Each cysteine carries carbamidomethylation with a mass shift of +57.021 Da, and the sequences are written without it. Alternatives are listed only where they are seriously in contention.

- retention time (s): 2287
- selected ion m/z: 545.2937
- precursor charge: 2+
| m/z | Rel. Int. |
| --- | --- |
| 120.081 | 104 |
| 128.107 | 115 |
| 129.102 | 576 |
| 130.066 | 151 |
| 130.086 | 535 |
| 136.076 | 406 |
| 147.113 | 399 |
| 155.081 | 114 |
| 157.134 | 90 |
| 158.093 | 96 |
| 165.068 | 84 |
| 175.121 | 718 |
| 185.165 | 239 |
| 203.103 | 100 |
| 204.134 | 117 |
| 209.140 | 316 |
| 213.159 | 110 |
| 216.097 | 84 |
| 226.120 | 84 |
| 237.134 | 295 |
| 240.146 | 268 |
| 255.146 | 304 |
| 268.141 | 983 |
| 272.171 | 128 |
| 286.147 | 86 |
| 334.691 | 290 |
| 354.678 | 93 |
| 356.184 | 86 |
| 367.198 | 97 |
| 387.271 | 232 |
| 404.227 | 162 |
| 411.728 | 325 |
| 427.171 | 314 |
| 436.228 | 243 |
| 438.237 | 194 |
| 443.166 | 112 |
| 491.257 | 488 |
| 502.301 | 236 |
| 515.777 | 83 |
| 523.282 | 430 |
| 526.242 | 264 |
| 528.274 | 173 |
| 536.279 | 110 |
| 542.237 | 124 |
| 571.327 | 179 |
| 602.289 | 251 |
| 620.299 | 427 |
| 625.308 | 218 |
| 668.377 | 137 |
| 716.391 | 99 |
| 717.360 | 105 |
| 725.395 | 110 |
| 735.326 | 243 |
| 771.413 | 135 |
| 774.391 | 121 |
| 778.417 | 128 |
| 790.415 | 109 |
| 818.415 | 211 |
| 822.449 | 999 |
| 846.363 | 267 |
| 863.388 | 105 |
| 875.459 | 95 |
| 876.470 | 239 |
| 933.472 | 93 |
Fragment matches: 175.121 is y1, 272.171 is y2, 571.327 is y5, 668.377 is y6, 334.691 is y6^2, 725.395 is y7, 822.449 is y8, 411.728 is y8^2, 268.141 is b2, 717.360 is b7, 818.415 is b8, 158.093 is y1-NH3, 255.146 is y2-NH3, 240.146 is a2
First choice: [Gln->pyro-Glu]-QRPGPPTTPR 99%
Modified residues: cyclisation to pyroglutamate on the N-terminus
Formula: C47H76N16O14
Calculated mass: 1088.5727 Da
Mass error: +0.1 ppm
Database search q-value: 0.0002

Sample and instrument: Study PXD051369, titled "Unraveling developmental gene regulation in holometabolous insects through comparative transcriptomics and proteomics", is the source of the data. Source organism: Bombyx mori. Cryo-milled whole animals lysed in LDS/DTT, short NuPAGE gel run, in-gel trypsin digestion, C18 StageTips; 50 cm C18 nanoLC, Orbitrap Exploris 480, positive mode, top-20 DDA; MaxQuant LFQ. Conditions of this sample: material: whole animal; time: egg, freshly laid (white); stage: egg. For digestion, trypsin was used. Fragmentation by HCD; spectra measured on Orbitrap Exploris 480.